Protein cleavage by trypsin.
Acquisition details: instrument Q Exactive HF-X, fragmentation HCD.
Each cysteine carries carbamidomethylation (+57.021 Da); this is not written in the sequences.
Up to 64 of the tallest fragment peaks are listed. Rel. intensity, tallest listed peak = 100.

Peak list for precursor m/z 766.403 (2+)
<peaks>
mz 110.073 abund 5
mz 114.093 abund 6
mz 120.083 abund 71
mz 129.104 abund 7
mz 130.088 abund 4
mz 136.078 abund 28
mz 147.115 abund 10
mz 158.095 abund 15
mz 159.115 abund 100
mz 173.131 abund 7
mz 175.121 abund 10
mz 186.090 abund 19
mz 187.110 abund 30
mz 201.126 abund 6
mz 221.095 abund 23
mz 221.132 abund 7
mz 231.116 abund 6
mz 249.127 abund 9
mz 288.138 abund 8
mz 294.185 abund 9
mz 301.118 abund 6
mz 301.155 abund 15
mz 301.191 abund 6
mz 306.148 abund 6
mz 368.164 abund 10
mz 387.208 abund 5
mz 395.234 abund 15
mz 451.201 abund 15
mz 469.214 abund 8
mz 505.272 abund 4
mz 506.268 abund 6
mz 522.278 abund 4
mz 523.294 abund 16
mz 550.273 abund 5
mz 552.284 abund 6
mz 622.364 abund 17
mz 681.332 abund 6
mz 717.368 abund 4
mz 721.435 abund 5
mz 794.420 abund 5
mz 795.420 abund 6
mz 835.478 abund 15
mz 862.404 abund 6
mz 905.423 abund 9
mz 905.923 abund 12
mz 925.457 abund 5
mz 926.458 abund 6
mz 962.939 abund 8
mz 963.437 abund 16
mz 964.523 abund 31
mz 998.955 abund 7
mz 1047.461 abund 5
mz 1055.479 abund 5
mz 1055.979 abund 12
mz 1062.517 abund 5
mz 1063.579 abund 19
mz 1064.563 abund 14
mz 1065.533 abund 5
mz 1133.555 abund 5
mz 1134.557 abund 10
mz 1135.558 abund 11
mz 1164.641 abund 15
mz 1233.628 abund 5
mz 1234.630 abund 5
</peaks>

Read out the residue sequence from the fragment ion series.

A neutral mass of 1530.791 Da follows from the precursor at m/z 766.403 with charge 2+.

y series read C-terminus first; origin at water plus a proton (19.018):
y1 147.115: +128.097 = K
y2 294.185: +147.070 = F
y3 395.234: +101.049 = T
y4 523.294: +128.060 = Q
y5 622.364: +99.070 = V
y6 721.435: +99.071 = V
y7 835.478: +114.043 = N
y8 964.523: +129.045 = E
y10 1164.641: +200.118 = perhaps L/I + S, or T + V (order unknown)
Intact peptide (MH+) less the final y ion: 367.16 = an open gap

For the b series, read from the N-terminus and start from a proton (1.007):
b2 221.095: +220.088 = perhaps G + Y (order unknown)
b3 368.164: +147.069 = F
b4 469.214: +101.050 = T

Across the two ladders, b 469.214 to the complement of y 964.523: 99.07 = V

Partial sequence: <gap 220.088>FTVENVVQTFK.

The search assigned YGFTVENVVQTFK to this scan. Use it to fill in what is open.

The gap of 220.088 is YG, calculated 220.085.
Calculated mass 1530.772 Da; observed 1530.791 Da.

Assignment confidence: 99%
What each peak is:
mz,ion
120.083,immonium F
964.523,y8
136.078,immonium Y
221.095,b2
622.364,y5
523.294,y4
1164.641,y10
835.478,y7
451.201,b4-H2O
395.234,y3
368.164,b3
147.115,y1
249.127,int. FT
294.185,y2
288.138,int. GFT-H2O
469.214,b4
173.131,int. TV-CO
221.132,int. FT-CO
129.104,y1-H2O
506.268,y4-NH3
231.116,int. FT-H2O
201.126,int. TV
306.148,int. GFT
721.435,y6
550.273,b5-H2O
130.088,y1-NH3
Likely also present: SVNADSCEAQVAHMIETFER (3+), giving y1 175.121, b2 187.110, b3 301.155, y4 552.284, y5 681.332, y6 794.420, y7 925.457, y8 1062.517, y9 1133.555